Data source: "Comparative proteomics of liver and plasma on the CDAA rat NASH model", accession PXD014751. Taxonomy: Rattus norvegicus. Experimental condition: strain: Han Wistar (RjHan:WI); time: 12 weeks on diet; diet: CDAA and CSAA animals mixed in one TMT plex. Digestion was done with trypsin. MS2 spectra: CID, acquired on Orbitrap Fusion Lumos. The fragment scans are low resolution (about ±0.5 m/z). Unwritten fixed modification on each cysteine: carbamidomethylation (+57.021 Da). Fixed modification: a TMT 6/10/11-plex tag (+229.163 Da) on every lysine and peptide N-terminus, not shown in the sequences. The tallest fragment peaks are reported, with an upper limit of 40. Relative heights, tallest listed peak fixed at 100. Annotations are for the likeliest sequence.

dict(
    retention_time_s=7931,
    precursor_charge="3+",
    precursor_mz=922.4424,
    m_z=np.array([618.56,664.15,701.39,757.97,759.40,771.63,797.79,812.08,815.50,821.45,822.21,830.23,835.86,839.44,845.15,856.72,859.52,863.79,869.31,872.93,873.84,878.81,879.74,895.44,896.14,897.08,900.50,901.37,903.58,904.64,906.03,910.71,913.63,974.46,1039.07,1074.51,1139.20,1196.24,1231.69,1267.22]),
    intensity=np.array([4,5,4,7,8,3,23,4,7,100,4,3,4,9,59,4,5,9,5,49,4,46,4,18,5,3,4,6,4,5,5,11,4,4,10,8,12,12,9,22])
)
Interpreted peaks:
701.39,b_11 2+
757.97,b_12 2+
895.44,b_14 2+
974.46,b_16 2+
1039.07,b_17 2+
1139.20,b_19 2+
1196.24,b_20 2+
797.79,b_20 3+
1231.69,b_21 2+
821.45,b_21 3+
1267.22,b_22 2+
845.15,b_22 3+
878.81,b_23 3+
901.37,y_9-H2O
1074.51,b_18 2+ or y_11-NH3
Assignment: SAHLCQPAGIHICDGTEAENAATL (0.90)
Precursor mass error: -2.1 ppm
Matched intensity: 66%
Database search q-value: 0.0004
Specificity: one end was not made by the enzyme